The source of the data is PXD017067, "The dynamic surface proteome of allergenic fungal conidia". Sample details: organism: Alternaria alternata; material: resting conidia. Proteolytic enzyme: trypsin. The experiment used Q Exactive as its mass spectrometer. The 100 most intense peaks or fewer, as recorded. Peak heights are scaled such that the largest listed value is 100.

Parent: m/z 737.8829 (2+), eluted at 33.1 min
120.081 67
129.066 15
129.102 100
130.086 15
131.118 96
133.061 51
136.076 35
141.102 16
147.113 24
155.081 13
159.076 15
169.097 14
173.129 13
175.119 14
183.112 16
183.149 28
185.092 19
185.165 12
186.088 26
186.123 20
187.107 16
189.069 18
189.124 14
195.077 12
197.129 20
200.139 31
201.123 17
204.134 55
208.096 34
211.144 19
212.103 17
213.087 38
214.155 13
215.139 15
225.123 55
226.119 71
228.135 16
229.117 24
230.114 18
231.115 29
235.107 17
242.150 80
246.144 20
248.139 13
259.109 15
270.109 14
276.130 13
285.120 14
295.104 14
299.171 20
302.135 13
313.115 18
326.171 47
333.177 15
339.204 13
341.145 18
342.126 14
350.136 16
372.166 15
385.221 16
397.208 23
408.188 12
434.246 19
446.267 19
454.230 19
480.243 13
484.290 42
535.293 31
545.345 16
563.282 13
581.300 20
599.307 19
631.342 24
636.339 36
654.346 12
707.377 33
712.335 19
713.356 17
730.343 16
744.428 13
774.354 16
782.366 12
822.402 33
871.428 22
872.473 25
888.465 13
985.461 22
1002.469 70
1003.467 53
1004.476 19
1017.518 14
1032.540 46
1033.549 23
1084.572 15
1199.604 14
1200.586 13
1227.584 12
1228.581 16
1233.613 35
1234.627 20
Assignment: LQGGSPLDATTMVGK (secure)
Modified residues: none | Chemical formula: C62H107N17O22S | Monoisotopic mass: 1473.7497 Da | Share of listed intensity explained: 30% | Cleavages seen: 10 of 14 | From protein: Elongation factor 2 (AA0117_g10212, A0A177DKK1) | Order not fixed by the main ion series: L1-Q2, G4-S5, P6-L7, M12-V13
Ions assigned: 129.102 y1-H2O | 130.086 y1-NH3 | 147.113 y1 | 186.123 y2-H2O | 187.107 y2-NH3 | 204.134 y2 | 214.155 a2 | 225.123 b2-NH3 | 242.150 b2 | 299.171 b3 | 326.171 internal PLD | 397.208 internal PLDA | 434.246 y4 | 535.293 y5 | 599.307 internal PLDATT | 636.339 y6 | 707.377 y7 | 822.402 y8 | 1032.540 y10 | 1033.549 y10 isotope | 1233.613 y13